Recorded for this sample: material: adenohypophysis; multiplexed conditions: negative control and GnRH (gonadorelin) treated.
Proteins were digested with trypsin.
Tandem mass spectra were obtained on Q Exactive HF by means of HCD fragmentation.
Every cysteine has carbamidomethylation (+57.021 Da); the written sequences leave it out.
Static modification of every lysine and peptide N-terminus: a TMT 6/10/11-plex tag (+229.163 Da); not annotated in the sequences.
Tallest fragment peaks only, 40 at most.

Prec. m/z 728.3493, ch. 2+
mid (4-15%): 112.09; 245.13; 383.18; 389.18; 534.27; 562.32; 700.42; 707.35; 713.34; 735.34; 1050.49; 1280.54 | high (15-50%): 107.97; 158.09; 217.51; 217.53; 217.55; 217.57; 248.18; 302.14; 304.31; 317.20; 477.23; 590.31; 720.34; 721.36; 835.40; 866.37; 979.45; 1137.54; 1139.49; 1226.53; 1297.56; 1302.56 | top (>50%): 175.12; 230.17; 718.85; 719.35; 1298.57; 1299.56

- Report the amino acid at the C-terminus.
  R, that is, arginine.

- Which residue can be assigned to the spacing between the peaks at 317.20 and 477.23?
  The interval measures 160.03 and matches cysteine (C) with carbamidomethylation, residue mass 160.03.

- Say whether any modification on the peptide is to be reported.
  No reportable modification.

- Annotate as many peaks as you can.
  175.12 [y1] | 534.27 [y6] | 735.34 [y8] | 866.37 [y9] | 1139.49 [y11] | 317.20 [b1] | 477.23 [b2] | 590.31 [b3] | 721.36 [b4] | 835.40 [b5] | 979.45 [b7] | 1050.49 [b8] | 1137.54 [b9] | 158.09 [y1-NH3] | 245.13 [y2-NH3] | 302.14 [y3-NH3] | 389.18 [y4-NH3] | 562.32 [a3] | 719.35 [prec-H2O^2] | 112.09 [imm R-NH3] | 230.17 [cleaved tag]

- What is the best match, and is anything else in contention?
  - SCIMNSGASGSR (99%)

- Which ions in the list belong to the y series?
  y1, y6, y8, y9 and y11.